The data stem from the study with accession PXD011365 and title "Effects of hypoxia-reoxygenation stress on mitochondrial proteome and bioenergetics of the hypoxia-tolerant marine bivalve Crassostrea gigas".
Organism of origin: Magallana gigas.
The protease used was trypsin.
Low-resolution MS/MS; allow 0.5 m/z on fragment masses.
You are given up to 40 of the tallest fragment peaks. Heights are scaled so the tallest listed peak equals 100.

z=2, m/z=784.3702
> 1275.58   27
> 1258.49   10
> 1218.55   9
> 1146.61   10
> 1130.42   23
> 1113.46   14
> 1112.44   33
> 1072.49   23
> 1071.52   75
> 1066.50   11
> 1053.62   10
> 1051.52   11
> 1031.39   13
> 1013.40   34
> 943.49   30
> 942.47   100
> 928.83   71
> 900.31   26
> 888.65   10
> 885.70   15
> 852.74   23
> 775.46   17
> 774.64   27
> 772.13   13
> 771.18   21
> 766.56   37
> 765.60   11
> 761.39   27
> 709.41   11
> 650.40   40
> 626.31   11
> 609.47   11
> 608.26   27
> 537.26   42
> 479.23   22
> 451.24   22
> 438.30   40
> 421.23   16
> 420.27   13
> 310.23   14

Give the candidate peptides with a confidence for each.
{"EYGFEYELVQYK": "99%"}

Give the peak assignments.
* 310.23 = y2
* 438.30 = y3
* 537.26 = y4
* 650.40 = y5
* 942.47 = y7
* 1071.52 = y8
* 1218.55 = y9
* 1275.58 = y10
* 626.31 = b5
* 1031.39 = b8
* 1130.42 = b9
* 1258.49 = b10
* 420.27 = y3-H2O
* 421.23 = y3-NH3
* 761.39 = y6-H2O
* 479.23 = b4-H2O
* 608.26 = b5-H2O
* 900.31 = b7-H2O
* 1013.40 = b8-H2O
* 1112.44 = b9-H2O
* 943.49 = y7 13C
* 1072.49 = y8 13C
* 1113.46 = b9-H2O 13C

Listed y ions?
y2, y3, y4, y5, y7, y8, y9 and y10.

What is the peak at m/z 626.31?
What appears at m/z 626.31 is b5, namely the first 5 residues (EYGFE), charge 1+.

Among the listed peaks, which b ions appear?
b5, b8, b9 and b10.

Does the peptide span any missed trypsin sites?
Missed cleavages: none.